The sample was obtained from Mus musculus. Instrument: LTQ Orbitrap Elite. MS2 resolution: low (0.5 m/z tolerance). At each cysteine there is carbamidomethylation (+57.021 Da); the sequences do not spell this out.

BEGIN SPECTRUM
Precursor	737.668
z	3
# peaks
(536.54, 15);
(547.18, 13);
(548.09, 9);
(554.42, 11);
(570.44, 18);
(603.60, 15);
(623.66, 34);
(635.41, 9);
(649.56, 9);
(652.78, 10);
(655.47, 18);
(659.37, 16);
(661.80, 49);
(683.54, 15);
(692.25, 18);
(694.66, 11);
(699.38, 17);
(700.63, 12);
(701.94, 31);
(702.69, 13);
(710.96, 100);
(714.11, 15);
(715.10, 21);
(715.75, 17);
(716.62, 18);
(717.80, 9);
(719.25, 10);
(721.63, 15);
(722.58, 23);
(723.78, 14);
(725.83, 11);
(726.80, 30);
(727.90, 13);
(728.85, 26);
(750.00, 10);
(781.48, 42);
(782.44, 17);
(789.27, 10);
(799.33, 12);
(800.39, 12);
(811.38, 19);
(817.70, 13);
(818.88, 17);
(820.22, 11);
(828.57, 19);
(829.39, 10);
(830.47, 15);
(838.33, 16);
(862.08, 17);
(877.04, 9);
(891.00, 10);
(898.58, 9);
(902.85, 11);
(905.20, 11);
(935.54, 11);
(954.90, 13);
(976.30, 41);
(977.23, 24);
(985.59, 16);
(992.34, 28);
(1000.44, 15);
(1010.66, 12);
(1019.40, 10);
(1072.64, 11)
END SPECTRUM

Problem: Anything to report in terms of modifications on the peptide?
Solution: None to report.

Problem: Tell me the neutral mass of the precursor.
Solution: The neutral mass is 2209.982 Da, from (m/z − 1.00728) × 3.

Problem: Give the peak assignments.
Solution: 554.42 -> y4, 1072.64 -> y8, 623.66 -> y15^3+, 661.80 -> y16^3+, 570.44 -> b10^2+

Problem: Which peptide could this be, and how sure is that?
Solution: IDDGHRLCGDLMNCLHER
Match confidence: almost certain
Lower-ranked matches: none

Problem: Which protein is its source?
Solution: Protein kinase C and casein kinase substrate in neurons protein 2 (Pacsin2, Q9WVE8), residues 31 to 48.